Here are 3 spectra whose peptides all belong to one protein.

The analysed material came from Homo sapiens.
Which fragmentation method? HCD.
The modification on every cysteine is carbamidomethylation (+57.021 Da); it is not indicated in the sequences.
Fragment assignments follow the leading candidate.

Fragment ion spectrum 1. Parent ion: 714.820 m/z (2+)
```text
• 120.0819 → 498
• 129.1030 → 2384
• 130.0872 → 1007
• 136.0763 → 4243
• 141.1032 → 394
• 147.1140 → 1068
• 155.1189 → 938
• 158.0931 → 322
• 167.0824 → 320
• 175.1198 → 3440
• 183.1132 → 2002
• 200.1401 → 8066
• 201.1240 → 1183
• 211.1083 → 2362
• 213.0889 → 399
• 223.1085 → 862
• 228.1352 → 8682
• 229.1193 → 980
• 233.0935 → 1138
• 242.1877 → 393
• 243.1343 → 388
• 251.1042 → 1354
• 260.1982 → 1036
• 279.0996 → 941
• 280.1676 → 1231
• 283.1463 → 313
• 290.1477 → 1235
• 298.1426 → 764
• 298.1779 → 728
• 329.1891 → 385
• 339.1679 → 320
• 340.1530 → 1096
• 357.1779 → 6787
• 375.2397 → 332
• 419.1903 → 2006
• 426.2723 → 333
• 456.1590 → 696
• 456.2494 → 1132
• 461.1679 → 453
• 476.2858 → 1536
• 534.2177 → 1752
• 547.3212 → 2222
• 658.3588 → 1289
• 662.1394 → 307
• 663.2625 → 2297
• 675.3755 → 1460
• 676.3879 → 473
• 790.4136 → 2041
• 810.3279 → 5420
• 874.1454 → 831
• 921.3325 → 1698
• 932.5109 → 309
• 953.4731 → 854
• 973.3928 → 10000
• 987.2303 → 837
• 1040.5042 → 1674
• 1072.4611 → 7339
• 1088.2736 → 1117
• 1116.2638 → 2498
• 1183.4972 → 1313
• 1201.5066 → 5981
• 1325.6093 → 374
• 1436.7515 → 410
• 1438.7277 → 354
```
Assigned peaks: [(120.08, "Imm-F"), (136.08, "Imm-Y"), (158.09, "y1-17"), (175.12, "y1"), (200.14, "a2"), (201.12, "EV-28 internal"), (211.11, "b2-17"), (228.14, "b2"), (229.12, "EV internal"), (243.13, "LE internal"), (290.15, "y2"), (339.17, "b3-18"), (340.15, "b3-17"), (357.18, "b3"), (419.19, "y3"), (456.25, "b4"), (534.22, "y4"), (663.26, "y5"), (810.33, "y6"), (973.39, "y7"), (1072.46, "y8"), (1183.50, "y9-18"), (1201.51, "y9")]
First choice: NLEVYFEDEDR
Match confidence: 99%
Competing matches: n/a

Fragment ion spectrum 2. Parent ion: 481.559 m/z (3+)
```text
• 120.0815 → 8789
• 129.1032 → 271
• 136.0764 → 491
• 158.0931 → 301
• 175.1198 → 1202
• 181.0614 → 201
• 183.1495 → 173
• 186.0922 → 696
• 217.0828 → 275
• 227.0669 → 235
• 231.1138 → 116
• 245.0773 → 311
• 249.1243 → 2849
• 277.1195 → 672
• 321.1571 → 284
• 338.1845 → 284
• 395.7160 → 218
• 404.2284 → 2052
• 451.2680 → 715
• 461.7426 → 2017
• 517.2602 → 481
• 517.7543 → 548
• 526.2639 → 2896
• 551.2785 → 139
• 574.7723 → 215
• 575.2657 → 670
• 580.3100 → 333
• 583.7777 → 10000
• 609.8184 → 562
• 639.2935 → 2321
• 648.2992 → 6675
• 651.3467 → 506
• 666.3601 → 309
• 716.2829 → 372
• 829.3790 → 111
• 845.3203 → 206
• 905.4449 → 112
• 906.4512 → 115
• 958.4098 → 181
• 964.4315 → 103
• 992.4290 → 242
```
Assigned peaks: [(120.08, "Imm-F"), (136.08, "Imm-Y"), (158.09, "y1-17"), (175.12, "y1"), (217.08, "ED-28 internal"), (227.07, "ED-18 internal"), (245.08, "ED internal"), (249.12, "a2"), (277.12, "b2"), (321.16, "y2-17"), (338.18, "y2"), (395.72, "y6-17^2+"), (404.23, "y6^2+"), (451.27, "y3"), (461.74, "y7^2+"), (517.26, "y8-18^2+"), (517.75, "y8-17^2+"), (526.26, "y8^2+"), (574.77, "y9-18^2+"), (575.27, "y9-17^2+"), (580.31, "y4"), (583.78, "y9^2+"), (639.29, "y10-18^2+"), (648.30, "y10^2+"), (651.35, "y5"), (905.44, "y7-17"), (906.45, "y7-17 13C")]
First choice: FEDEDRAELYR
Match confidence: 99%
Competing matches: n/a

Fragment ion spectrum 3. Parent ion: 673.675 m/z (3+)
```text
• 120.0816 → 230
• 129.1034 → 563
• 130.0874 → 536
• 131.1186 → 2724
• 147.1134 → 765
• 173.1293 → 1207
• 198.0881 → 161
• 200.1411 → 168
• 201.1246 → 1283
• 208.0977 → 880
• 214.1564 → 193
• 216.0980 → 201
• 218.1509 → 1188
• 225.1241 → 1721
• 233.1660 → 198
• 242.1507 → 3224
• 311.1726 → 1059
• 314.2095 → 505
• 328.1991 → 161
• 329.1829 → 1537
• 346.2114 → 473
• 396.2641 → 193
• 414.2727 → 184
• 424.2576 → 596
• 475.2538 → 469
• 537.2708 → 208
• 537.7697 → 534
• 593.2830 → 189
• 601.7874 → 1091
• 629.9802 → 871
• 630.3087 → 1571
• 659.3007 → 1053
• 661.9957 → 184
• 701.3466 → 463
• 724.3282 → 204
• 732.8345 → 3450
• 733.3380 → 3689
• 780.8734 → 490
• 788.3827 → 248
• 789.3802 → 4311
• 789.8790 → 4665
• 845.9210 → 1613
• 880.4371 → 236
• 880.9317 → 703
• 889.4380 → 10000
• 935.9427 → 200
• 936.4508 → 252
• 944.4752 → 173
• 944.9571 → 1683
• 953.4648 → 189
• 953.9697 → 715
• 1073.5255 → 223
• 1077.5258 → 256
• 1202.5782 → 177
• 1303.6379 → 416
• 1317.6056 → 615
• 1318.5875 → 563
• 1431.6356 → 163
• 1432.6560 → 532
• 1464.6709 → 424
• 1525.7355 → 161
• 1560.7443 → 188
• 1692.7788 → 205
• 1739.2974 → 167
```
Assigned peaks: [(120.08, "Imm-F"), (129.10, "y1-18"), (130.09, "y1-17"), (147.11, "y1"), (198.09, "QS-18 internal"), (200.14, "y2-18"), (201.12, "y2-17"), (214.16, "a2"), (216.10, "QS internal"), (218.15, "y2"), (225.12, "b2-17"), (242.15, "b2"), (311.17, "b3-18"), (314.21, "SII internal"), (328.20, "y3-18"), (329.18, "b3"), (346.21, "y3"), (424.26, "b4-18"), (475.25, "y4"), (537.27, "y9^2+"), (593.28, "y10-17^2+"), (601.79, "y10^2+"), (659.30, "y11^2+"), (701.35, "y6"), (724.33, "y12-17^2+"), (732.83, "y12^2+"), (733.34, "y12^2+ 13C"), (780.87, "y13-17^2+"), (788.38, "y7"), (789.38, "y13^2+"), (789.88, "y13^2+ 13C"), (845.92, "y14^2+"), (880.44, "y15-18^2+"), (880.93, "y15-17^2+"), (889.44, "y15^2+"), (944.48, "y8"), (944.96, "y16-17^2+"), (953.46, "y16^2+"), (1073.53, "y9"), (1202.58, "y10"), (1317.61, "y11"), (1464.67, "y12"), (1560.74, "y13-17")]
First choice: LQSIIFDEERSPEEQAK
Match confidence: 99%
Competing matches: n/a

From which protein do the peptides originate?
Tetratricopeptide repeat protein 4 (TTC4, O95801).

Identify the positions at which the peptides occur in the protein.
LQSIIFDEERSPEEQAK (64-80), NLEVYFEDEDR (324-334), FEDEDRAELYR (329-339).

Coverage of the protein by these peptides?
Coverage by residue: 33 of 387 (9%).